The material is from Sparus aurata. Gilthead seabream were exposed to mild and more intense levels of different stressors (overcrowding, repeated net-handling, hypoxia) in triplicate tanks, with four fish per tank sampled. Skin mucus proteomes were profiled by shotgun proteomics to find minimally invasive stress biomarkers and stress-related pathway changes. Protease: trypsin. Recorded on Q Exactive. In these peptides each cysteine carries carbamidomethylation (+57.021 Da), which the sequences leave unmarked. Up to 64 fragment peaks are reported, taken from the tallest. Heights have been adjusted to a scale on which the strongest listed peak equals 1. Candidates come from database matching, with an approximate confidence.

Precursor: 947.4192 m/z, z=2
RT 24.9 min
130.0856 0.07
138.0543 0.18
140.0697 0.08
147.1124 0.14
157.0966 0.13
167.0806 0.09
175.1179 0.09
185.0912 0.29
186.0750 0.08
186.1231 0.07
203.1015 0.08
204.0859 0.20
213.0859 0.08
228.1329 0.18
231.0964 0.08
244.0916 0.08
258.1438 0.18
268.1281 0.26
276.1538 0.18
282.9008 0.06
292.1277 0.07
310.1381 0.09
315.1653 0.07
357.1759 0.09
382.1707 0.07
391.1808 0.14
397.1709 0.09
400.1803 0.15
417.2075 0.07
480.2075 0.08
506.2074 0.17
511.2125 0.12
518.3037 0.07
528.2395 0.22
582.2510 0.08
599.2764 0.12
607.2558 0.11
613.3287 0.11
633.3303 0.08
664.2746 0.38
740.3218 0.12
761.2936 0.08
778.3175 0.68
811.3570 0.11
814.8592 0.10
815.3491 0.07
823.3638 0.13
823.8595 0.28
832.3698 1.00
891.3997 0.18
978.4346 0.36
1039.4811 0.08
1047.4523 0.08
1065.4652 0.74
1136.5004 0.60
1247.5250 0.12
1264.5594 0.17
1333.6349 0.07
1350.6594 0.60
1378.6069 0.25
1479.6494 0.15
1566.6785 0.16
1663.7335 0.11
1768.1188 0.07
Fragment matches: 130.09 y1-NH3; 147.11 y1; 157.10 int PS-CO; 167.08 int PS-H2O; 185.09 int PS; 203.10 a2; 213.09 b2-H2O; 231.10 b2; 258.14 y2-H2O; 276.15 y2; 310.14 b3-H2O; 315.17 int SIN; 391.18 y3; 397.17 b4-H2O; 400.18 int PSTN; 506.21 y4; 528.24 int PSTNQ; 599.28 int PSTNQA; 607.26 y5; 664.27 y6; 740.32 y14++; 761.29 y7-NH3; 778.32 y7; 811.36 b8-H2O; 823.36 y16-H2O++; 823.86 y16-NH3++; 832.37 y16++; 891.40 y8; 978.43 y9; 1047.45 y10-H2O; 1065.47 y10; 1136.50 y11; 1247.53 y12-NH3; 1264.56 y12; 1378.61 y13; 1479.65 y14; 1566.68 y15; 1663.73 y16
Suggested sequence: ETPSTNQASSINGTDDEK (confident, 99%)
Chemical formula: C74H120N22O36
Mass error: +0.2 ppm
Share of listed intensity explained: 72%
Bonds covered: 16 of 17
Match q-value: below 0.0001
Protein's organism: Sparus aurata
Order not shown by the fragments: E1-T2
Apparently also in the isolation window: INEGKPTLYQDDTNKR [z=2] - 175.12 y1; 228.13 b2; 357.18 b3; 518.30 y4; 633.33 y5; 1039.48 y8; 1350.66 y11